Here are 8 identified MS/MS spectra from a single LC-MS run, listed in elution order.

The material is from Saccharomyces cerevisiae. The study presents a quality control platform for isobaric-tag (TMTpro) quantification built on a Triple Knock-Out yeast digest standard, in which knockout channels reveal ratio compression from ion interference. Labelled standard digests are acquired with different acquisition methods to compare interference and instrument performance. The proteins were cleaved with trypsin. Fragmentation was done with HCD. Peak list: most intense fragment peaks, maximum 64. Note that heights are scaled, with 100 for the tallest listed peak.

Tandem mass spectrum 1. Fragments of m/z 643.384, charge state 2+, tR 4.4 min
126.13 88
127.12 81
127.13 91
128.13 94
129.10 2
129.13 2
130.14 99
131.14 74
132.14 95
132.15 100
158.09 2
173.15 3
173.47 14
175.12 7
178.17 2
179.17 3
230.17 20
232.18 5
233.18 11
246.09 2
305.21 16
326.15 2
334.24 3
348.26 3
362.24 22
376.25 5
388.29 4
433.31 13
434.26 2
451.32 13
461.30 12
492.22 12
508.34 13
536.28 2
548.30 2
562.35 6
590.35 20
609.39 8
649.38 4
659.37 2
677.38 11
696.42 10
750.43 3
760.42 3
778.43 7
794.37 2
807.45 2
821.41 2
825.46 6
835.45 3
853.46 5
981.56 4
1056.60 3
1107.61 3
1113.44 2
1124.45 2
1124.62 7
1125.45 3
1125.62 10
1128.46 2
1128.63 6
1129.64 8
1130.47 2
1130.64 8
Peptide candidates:
* [+304.2054]-GVESTGK[+304.2054] | 0.90
Molecular formula: C41[13C]14H96N14[15N]2O18
Theoretical neutral mass: 1284.7499 Da
Intensity explained: 16%
Protein match: Superoxide dismutase 1 copper chaperone (CCS1, P40202)
What each peak is:
126.13 88 ?
127.12 81 ?
127.13 91 ?
128.13 94 ?
129.10 2 ?
129.13 2 ?
130.14 99 ?
131.14 74 ?
132.14 95 ?
132.15 100 ?
158.09 2 ?
173.15 3 ?
173.47 14 ?
175.12 7 ?
178.17 2 ?
179.17 3 ?
230.17 20 ?
232.18 5 ?
233.18 11 ?
246.09 2 ?
305.21 16 tag ion
326.15 2 ?
334.24 3 a1
348.26 3 ?
362.24 22 b1
376.25 5 ?
388.29 4 ?
433.31 13 a2
434.26 2 ?
451.32 13 y1
461.30 12 b2
492.22 12 ?
508.34 13 y2
536.28 2 ?
548.30 2 ?
562.35 6 a3
590.35 20 b3
609.39 8 y3
649.38 4 a4
659.37 2 b4-H2O
677.38 11 b4
696.42 10 y4
750.43 3 a5
760.42 3 b5-H2O
778.43 7 b5
794.37 2 ?
807.45 2 y5-H2O
821.41 2 ?
825.46 6 y5
835.45 3 b6
853.46 5 ?
981.56 4 ?
1056.60 3 ?
1107.61 3 ?
1113.44 2 ?
1124.45 2 ?
1124.62 7 ?
1125.45 3 ?
1125.62 10 ?
1128.46 2 ?
1128.63 6 ?
1129.64 8 ?
1130.47 2 ?
1130.64 8 ?

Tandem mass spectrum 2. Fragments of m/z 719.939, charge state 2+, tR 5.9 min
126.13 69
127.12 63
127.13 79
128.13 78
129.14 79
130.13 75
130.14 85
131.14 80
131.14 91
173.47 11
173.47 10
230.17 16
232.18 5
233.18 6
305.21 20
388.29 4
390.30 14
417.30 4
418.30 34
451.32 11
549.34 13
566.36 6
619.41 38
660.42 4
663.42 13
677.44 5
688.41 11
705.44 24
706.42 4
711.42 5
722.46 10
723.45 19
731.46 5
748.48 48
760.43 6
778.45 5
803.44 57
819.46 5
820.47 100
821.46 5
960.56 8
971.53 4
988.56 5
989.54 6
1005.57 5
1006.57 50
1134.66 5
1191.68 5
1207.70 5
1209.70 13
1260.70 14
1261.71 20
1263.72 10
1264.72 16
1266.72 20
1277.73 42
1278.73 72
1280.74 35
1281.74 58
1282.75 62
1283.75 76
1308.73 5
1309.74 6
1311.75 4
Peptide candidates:
* [+304.2054]-IMRDPAK[+304.2054] | 0.99
Molecular formula: C49[13C]14H111N17[15N]2O16S
Theoretical neutral mass: 1437.8587 Da
Intensity explained: 20%
Protein match: Small ribosomal subunit protein uS3 (RPS3, P05750)
What each peak is:
126.13 69 ?
127.12 63 ?
127.13 79 ?
128.13 78 ?
129.14 79 ?
130.13 75 ?
130.14 85 ?
131.14 80 ?
131.14 91 ?
173.47 11 ?
173.47 10 ?
230.17 16 ?
232.18 5 ?
233.18 6 ?
305.21 20 tag ion
388.29 4 ?
390.30 14 a1
417.30 4 ?
418.30 34 b1
451.32 11 y1
549.34 13 b2
566.36 6 ?
619.41 38 y3
660.42 4 ?
663.42 13 ?
677.44 5 a3
688.41 11 b3-NH3
705.44 24 b3
706.42 4 ?
711.42 5 precursor-NH3++
722.46 10 ?
723.45 19 ?
731.46 5 ?
748.48 48 ?
760.43 6 ?
778.45 5 ?
803.44 57 b4-NH3
819.46 5 ?
820.47 100 b4
821.46 5 b4 isotope
960.56 8 a6
971.53 4 b6-NH3
988.56 5 b6
989.54 6 ?
1005.57 5 ?
1006.57 50 ?
1134.66 5 ?
1191.68 5 ?
1207.70 5 ?
1209.70 13 ?
1260.70 14 ?
1261.71 20 ?
1263.72 10 ?
1264.72 16 ?
1266.72 20 ?
1277.73 42 ?
1278.73 72 ?
1280.74 35 ?
1281.74 58 ?
1282.75 62 ?
1283.75 76 ?
1308.73 5 ?
1309.74 6 ?
1311.75 4 ?

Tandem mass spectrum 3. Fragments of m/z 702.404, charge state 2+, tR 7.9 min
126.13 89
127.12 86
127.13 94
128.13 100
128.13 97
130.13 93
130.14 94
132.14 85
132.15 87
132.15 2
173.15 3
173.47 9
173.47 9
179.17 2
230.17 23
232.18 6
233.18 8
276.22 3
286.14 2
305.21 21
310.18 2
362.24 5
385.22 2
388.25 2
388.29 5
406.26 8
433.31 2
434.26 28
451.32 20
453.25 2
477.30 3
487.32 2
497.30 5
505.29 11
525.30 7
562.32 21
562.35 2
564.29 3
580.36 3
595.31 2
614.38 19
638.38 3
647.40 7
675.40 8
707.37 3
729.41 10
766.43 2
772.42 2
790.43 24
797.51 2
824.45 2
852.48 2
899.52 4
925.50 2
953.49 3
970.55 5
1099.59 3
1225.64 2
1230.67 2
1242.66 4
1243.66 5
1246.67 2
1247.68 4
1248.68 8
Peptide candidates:
* [+304.2054]-EAGIDYK[+304.2054] | 0.90
Molecular formula: C49[13C]14H102N14[15N]2O19
Theoretical neutral mass: 1402.7918 Da
Intensity explained: 17%
Protein match: Dihydrolipoyl dehydrogenase, mitochondrial (LPD1, P09624)
What each peak is:
126.13 89 ?
127.12 86 ?
127.13 94 ?
128.13 100 ?
128.13 97 ?
130.13 93 ?
130.14 94 ?
132.14 85 ?
132.15 87 ?
132.15 2 ?
173.15 3 ?
173.47 9 ?
173.47 9 ?
179.17 2 ?
230.17 23 ?
232.18 6 ?
233.18 8 ?
276.22 3 ?
286.14 2 ?
305.21 21 tag ion
310.18 2 ?
362.24 5 ?
385.22 2 ?
388.25 2 ?
388.29 5 ?
406.26 8 a1
433.31 2 y1-H2O
434.26 28 b1
451.32 20 y1
453.25 2 ?
477.30 3 a2
487.32 2 ?
497.30 5 ?
505.29 11 b2
525.30 7 ?
562.32 21 b3
562.35 2 ?
564.29 3 ?
580.36 3 ?
595.31 2 ?
614.38 19 y2
638.38 3 ?
647.40 7 a4
675.40 8 b4
707.37 3 ?
729.41 10 y3
766.43 2 ?
772.42 2 b5-H2O
790.43 24 b5
797.51 2 ?
824.45 2 ?
852.48 2 ?
899.52 4 y5
925.50 2 a6
953.49 3 b6
970.55 5 y6
1099.59 3 ?
1225.64 2 ?
1230.67 2 ?
1242.66 4 ?
1243.66 5 ?
1246.67 2 ?
1247.68 4 ?
1248.68 8 ?

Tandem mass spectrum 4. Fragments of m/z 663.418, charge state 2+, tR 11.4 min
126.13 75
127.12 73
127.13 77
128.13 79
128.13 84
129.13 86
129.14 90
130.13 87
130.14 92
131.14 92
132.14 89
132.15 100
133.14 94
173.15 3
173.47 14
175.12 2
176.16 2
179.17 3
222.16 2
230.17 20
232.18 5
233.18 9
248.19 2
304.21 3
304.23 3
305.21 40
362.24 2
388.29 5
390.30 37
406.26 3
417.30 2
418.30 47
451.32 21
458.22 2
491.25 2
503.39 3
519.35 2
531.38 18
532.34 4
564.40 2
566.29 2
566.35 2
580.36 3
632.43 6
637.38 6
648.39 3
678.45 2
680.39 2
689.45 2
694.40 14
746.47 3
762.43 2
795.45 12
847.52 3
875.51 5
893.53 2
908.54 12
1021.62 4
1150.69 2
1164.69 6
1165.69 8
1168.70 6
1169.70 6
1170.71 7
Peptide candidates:
* [+304.2054]-ILTGGEK[+304.2054] | 0.90
Molecular formula: C45[13C]14H104N14[15N]2O17
Theoretical neutral mass: 1324.8176 Da
Intensity explained: 15%
Protein match: Magnesium-activated aldehyde dehydrogenase, cytosolic (ALD6, P54115)
What each peak is:
126.13 75 ?
127.12 73 ?
127.13 77 ?
128.13 79 ?
128.13 84 ?
129.13 86 ?
129.14 90 ?
130.13 87 ?
130.14 92 ?
131.14 92 ?
132.14 89 ?
132.15 100 ?
133.14 94 ?
173.15 3 ?
173.47 14 ?
175.12 2 ?
176.16 2 ?
179.17 3 ?
222.16 2 ?
230.17 20 ?
232.18 5 ?
233.18 9 ?
248.19 2 ?
304.21 3 ?
304.23 3 ?
305.21 40 tag ion
362.24 2 ?
388.29 5 ?
390.30 37 a1
406.26 3 ?
417.30 2 ?
418.30 47 b1
451.32 21 y1
458.22 2 ?
491.25 2 ?
503.39 3 a2
519.35 2 ?
531.38 18 b2
532.34 4 ?
564.40 2 ?
566.29 2 ?
566.35 2 ?
580.36 3 y2
632.43 6 b3
637.38 6 y3
648.39 3 ?
678.45 2 ?
680.39 2 ?
689.45 2 b4
694.40 14 y4
746.47 3 b5
762.43 2 ?
795.45 12 y5
847.52 3 a6
875.51 5 b6
893.53 2 ?
908.54 12 y6
1021.62 4 ?
1150.69 2 ?
1164.69 6 ?
1165.69 8 ?
1168.70 6 ?
1169.70 6 ?
1170.71 7 ?

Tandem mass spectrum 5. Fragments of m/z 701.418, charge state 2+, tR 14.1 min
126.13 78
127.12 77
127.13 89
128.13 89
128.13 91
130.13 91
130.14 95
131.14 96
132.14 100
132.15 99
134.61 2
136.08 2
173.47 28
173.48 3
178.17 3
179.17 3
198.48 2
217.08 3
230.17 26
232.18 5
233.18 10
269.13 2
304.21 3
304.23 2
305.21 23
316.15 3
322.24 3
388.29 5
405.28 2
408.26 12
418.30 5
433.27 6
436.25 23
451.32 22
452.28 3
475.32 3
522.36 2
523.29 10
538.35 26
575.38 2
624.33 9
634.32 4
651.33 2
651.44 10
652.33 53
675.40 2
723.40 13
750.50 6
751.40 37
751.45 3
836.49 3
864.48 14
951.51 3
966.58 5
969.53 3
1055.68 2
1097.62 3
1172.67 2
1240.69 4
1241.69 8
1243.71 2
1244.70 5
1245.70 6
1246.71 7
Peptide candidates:
* [+304.2054]-MSEVISK[+304.2054] | 0.99
Molecular formula: C47[13C]14H108N14[15N]2O18S
Theoretical neutral mass: 1400.8159 Da
Intensity explained: 20%
Protein match: Protein-lysine N-methyltransferase EFM5 (EFM5, P53200)
What each peak is:
126.13 78 ?
127.12 77 ?
127.13 89 ?
128.13 89 ?
128.13 91 ?
130.13 91 ?
130.14 95 ?
131.14 96 ?
132.14 100 ?
132.15 99 ?
134.61 2 ?
136.08 2 ?
173.47 28 ?
173.48 3 ?
178.17 3 ?
179.17 3 ?
198.48 2 ?
217.08 3 ?
230.17 26 ?
232.18 5 ?
233.18 10 ?
269.13 2 ?
304.21 3 ?
304.23 2 ?
305.21 23 tag ion
316.15 3 ?
322.24 3 ?
388.29 5 ?
405.28 2 ?
408.26 12 a1
418.30 5 ?
433.27 6 ?
436.25 23 b1
451.32 22 y1
452.28 3 ?
475.32 3 ?
522.36 2 ?
523.29 10 b2
538.35 26 y2
575.38 2 ?
624.33 9 a3
634.32 4 b3-H2O
651.33 2 ?
651.44 10 y3
652.33 53 b3
675.40 2 ?
723.40 13 a4
750.50 6 y4
751.40 37 b4
751.45 3 ?
836.49 3 a5
864.48 14 b5
951.51 3 b6
966.58 5 y6
969.53 3 ?
1055.68 2 ?
1097.62 3 ?
1172.67 2 ?
1240.69 4 ?
1241.69 8 ?
1243.71 2 ?
1244.70 5 ?
1245.70 6 ?
1246.71 7 ?

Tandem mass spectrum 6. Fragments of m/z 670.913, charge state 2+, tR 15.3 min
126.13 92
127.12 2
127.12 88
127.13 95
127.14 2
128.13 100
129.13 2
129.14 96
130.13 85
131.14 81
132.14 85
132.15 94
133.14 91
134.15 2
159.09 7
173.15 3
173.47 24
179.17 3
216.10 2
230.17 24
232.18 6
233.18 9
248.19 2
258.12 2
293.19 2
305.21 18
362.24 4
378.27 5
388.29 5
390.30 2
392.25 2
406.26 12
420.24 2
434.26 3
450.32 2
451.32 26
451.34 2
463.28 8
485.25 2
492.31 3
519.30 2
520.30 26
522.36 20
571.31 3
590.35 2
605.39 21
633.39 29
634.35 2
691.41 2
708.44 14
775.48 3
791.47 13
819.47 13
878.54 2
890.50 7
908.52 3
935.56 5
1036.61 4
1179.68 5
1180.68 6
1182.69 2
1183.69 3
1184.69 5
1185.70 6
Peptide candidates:
* [+304.2054]-TGGLWAK[+304.2054] | 0.90
Molecular formula: C48[13C]14H101N15[15N]2O15
Theoretical neutral mass: 1339.8073 Da
Intensity explained: 18%
What each peak is:
126.13 92 ?
127.12 2 ?
127.12 88 ?
127.13 95 ?
127.14 2 ?
128.13 100 ?
129.13 2 ?
129.14 96 ?
130.13 85 ?
131.14 81 ?
132.14 85 ?
132.15 94 ?
133.14 91 ?
134.15 2 ?
159.09 7 imm. W
173.15 3 ?
173.47 24 ?
179.17 3 ?
216.10 2 ?
230.17 24 ?
232.18 6 ?
233.18 9 ?
248.19 2 ?
258.12 2 ?
293.19 2 ?
305.21 18 tag ion
362.24 4 ?
378.27 5 a1
388.29 5 ?
390.30 2 ?
392.25 2 ?
406.26 12 b1
420.24 2 ?
434.26 3 ?
450.32 2 ?
451.32 26 y1
451.34 2 ?
463.28 8 b2
485.25 2 ?
492.31 3 a3
519.30 2 ?
520.30 26 b3
522.36 20 y2
571.31 3 ?
590.35 2 ?
605.39 21 a4
633.39 29 b4
634.35 2 ?
691.41 2 y3-NH3
708.44 14 y3
775.48 3 ?
791.47 13 a5
819.47 13 b5
878.54 2 y5
890.50 7 b6
908.52 3 ?
935.56 5 y6
1036.61 4 ?
1179.68 5 ?
1180.68 6 ?
1182.69 2 ?
1183.69 3 ?
1184.69 5 ?
1185.70 6 ?

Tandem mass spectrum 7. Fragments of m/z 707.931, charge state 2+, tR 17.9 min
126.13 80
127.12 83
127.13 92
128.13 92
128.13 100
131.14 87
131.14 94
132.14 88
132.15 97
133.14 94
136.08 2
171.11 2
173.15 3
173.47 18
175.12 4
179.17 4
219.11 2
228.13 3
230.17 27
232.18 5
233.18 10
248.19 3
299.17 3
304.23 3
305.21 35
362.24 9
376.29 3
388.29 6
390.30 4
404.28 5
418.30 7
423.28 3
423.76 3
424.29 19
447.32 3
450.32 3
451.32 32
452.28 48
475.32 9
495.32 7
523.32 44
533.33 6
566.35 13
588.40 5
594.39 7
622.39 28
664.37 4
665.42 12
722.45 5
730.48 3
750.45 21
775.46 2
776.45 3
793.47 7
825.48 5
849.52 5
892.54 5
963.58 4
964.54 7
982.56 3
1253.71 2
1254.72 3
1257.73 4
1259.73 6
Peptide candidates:
* [+304.2054]-FAVQVDK[+304.2054] | 0.99
Molecular formula: C51[13C]14H107N15[15N]2O17
Theoretical neutral mass: 1413.8441 Da
Intensity explained: 22%
What each peak is:
126.13 80 ?
127.12 83 ?
127.13 92 ?
128.13 92 ?
128.13 100 ?
131.14 87 ?
131.14 94 ?
132.14 88 ?
132.15 97 ?
133.14 94 ?
136.08 2 ?
171.11 2 ?
173.15 3 ?
173.47 18 ?
175.12 4 ?
179.17 4 ?
219.11 2 ?
228.13 3 ?
230.17 27 ?
232.18 5 ?
233.18 10 ?
248.19 3 ?
299.17 3 ?
304.23 3 ?
305.21 35 tag ion
362.24 9 ?
376.29 3 ?
388.29 6 ?
390.30 4 ?
404.28 5 ?
418.30 7 ?
423.28 3 ?
423.76 3 ?
424.29 19 a1
447.32 3 ?
450.32 3 ?
451.32 32 y1
452.28 48 b1
475.32 9 ?
495.32 7 a2
523.32 44 b2
533.33 6 ?
566.35 13 y2
588.40 5 ?
594.39 7 a3
622.39 28 b3
664.37 4 ?
665.42 12 y3
722.45 5 a4
730.48 3 ?
750.45 21 b4
775.46 2 y4-H2O
776.45 3 y4-NH3
793.47 7 y4
825.48 5 ?
849.52 5 b5
892.54 5 y5
963.58 4 y6
964.54 7 b6
982.56 3 ?
1253.71 2 ?
1254.72 3 ?
1257.73 4 ?
1259.73 6 ?

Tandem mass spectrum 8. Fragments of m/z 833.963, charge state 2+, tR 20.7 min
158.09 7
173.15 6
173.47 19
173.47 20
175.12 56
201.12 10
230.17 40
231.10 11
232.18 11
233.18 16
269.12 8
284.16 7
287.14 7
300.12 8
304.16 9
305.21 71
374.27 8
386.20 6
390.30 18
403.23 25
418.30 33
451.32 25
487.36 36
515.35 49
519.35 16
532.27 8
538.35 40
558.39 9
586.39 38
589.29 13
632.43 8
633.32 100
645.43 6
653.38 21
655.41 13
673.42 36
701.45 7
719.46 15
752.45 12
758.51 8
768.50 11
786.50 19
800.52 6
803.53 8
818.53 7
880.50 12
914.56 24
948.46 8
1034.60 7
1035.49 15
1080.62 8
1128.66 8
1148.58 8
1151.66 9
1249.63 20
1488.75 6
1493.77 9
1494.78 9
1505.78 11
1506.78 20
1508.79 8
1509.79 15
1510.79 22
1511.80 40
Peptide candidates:
* [+304.2054]-LTISVTDTEVER | 0.99
Molecular formula: C64[13C]7H123N18[15N]O26
Theoretical neutral mass: 1665.9092 Da
Intensity explained: 39%
Protein match: Cytochrome b-c1 complex subunit 1, mitochondrial (COR1, P07256)
What each peak is:
158.09 7 y1-NH3
173.15 6 ?
173.47 19 ?
173.47 20 ?
175.12 56 y1
201.12 10 ?
230.17 40 ?
231.10 11 ?
232.18 11 ?
233.18 16 ?
269.12 8 ?
284.16 7 ?
287.14 7 y2-NH3
300.12 8 ?
304.16 9 y2
305.21 71 tag ion
374.27 8 ?
386.20 6 y3-NH3
390.30 18 a1
403.23 25 y3
418.30 33 b1
451.32 25 ?
487.36 36 ?
515.35 49 ?
519.35 16 b2
532.27 8 y4
538.35 40 ?
558.39 9 ?
586.39 38 ?
589.29 13 ?
632.43 8 b3
633.32 100 y5
645.43 6 ?
653.38 21 ?
655.41 13 ?
673.42 36 ?
701.45 7 b4-H2O
719.46 15 b4
752.45 12 ?
758.51 8 ?
768.50 11 ?
786.50 19 ?
800.52 6 b5-H2O
803.53 8 ?
818.53 7 b5
880.50 12 ?
914.56 24 ?
948.46 8 y8
1034.60 7 b7
1035.49 15 y9
1080.62 8 ?
1128.66 8 ?
1148.58 8 y10
1151.66 9 ?
1249.63 20 y11
1488.75 6 ?
1493.77 9 ?
1494.78 9 ?
1505.78 11 ?
1506.78 20 ?
1508.79 8 ?
1509.79 15 ?
1510.79 22 ?
1511.80 40 ?